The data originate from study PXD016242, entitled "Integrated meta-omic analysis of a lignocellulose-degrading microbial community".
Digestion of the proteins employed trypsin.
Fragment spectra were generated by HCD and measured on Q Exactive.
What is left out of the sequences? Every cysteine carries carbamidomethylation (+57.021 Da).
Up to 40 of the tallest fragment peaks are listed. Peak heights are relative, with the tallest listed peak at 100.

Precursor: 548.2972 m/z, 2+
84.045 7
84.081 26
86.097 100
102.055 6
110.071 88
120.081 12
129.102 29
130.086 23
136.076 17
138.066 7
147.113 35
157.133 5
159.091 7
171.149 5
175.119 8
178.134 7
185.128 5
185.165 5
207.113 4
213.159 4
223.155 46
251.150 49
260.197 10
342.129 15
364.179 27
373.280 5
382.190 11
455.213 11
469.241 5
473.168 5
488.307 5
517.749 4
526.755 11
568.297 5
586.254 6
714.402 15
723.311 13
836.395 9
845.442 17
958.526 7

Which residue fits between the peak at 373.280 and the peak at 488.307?
A residue mass of 115.027, that of aspartate (D), matches the observed gap of 115.027.

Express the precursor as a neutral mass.
1094.580 Da, calculated as (m/z − 1.00728) × 2.

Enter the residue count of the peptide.
9 residues.

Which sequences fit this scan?
#1 HLMPEDLLK | 99%

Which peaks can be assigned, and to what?
86.097 = imm. L/I | 110.071 = imm. H | 251.150 = b_2 | 223.155 = a_2 | 147.113 = y_1 | 129.102 = y_1-H2O | 364.179 = b_3-H2O | 84.081 = imm. K-NH3 | 130.086 = y_1-NH3 | 845.442 = y_7 | 342.129 = int(PED) | 714.402 = y_6 | 723.311 = b_6 | 382.190 = b_3 | 455.213 = int(PEDL) | 260.197 = y_2 | 836.395 = b_7 | 84.045 = imm. E-H2O | 958.526 = y_8 | 102.055 = imm. E | 373.280 = y_3 | 488.307 = y_4 | 473.168 = int(MPED) | 568.297 = int(PEDLL)

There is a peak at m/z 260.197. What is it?
mz=260.197; ion=y_2; description=the last 2 residues (LK), charge 1+

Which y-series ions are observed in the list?
y1, y2, y3, y4, y6, y7 and y8.

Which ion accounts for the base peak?
m/z 86.097, ion imm. L/I, the immonium ion of leucine or isoleucine.